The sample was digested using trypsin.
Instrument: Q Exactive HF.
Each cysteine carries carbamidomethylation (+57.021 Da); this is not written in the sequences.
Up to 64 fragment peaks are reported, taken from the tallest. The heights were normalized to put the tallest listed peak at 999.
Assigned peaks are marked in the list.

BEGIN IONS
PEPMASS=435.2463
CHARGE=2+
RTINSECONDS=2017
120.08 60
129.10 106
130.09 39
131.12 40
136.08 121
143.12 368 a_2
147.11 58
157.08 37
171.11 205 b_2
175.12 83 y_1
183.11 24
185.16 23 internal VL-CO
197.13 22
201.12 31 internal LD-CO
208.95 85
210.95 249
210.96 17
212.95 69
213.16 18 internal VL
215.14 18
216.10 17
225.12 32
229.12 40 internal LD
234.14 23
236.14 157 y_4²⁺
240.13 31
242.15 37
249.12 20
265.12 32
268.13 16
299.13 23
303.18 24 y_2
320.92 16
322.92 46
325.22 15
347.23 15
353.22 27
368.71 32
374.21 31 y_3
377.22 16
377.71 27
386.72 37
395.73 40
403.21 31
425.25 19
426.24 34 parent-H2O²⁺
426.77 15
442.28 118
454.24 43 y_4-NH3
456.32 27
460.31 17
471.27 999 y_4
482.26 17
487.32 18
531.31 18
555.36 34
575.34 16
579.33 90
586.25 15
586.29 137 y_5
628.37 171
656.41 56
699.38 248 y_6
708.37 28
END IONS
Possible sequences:
* AVLDPAQR - 99%
Modifications: none | Chemical formula: C37H64N12O12 | Theoretical neutral mass: 868.4767 Da | Error: +1.6 ppm | Measured neutral mass: 868.478 Da | Order not fixed by the main ion series: A1-V2